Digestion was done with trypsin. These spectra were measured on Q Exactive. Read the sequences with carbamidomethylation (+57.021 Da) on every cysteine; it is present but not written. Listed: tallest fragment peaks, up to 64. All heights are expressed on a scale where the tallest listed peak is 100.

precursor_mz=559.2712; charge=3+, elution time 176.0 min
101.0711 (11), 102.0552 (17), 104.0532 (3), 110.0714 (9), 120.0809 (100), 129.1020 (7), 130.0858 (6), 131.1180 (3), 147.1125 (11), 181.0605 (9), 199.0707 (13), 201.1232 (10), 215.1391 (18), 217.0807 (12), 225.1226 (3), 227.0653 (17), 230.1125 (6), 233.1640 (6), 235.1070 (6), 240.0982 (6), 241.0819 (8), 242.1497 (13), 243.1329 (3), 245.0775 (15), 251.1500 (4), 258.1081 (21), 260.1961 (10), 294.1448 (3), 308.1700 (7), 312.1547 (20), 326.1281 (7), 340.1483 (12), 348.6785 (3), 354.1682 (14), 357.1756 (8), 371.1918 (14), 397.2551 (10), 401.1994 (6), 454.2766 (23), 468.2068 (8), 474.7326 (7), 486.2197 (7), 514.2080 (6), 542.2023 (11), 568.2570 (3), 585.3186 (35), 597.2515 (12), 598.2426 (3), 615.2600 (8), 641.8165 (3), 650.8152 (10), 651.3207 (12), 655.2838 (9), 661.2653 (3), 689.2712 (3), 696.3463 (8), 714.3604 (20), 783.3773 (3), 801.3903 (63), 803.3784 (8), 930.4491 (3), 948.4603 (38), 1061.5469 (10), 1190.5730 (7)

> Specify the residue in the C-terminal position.
K = lysine.

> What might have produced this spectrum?
EDIQELFSEMGHLK
Estimated probability: 99%
Close rivals: nothing close

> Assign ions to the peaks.
immonium Q: 101.0711
a1: 102.0552
immonium M: 104.0532
immonium H: 110.0714
immonium F: 120.0809
y1-H2O: 129.1020
y1-NH3: 130.0858
y1: 147.1125
internal EL-CO: 215.1391
a2: 217.0807
internal EL-H2O: 225.1226
b2-H2O: 227.0653
internal QE-CO: 230.1125
internal FS: 235.1070
internal QE-H2O: 240.0982
internal IQ: 242.1497
internal EL: 243.1329
b2: 245.0775
internal HL: 251.1500
internal QE: 258.1081
y2: 260.1961
internal GHL: 308.1700
internal MGH: 326.1281
b3-H2O: 340.1483
y6-H2O++: 348.6785
internal DIQ: 357.1756
internal IQE: 371.1918
y3: 397.2551
y7++: 401.1994
y4: 454.2766
b4-H2O: 468.2068
y8++: 474.7326
b4: 486.2197
y5: 585.3186
b5-H2O: 597.2515
b5: 615.2600
y11-H2O++: 650.8152
y11-H2O++ isotope: 651.3207
y6-H2O: 696.3463
y6: 714.3604
y7-H2O: 783.3773
y7: 801.3903
y8-H2O: 930.4491
y8: 948.4603
y9: 1061.5469
y10: 1190.5730

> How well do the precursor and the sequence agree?
Calculated m/z 559.2714 implies an error of -0.3 ppm.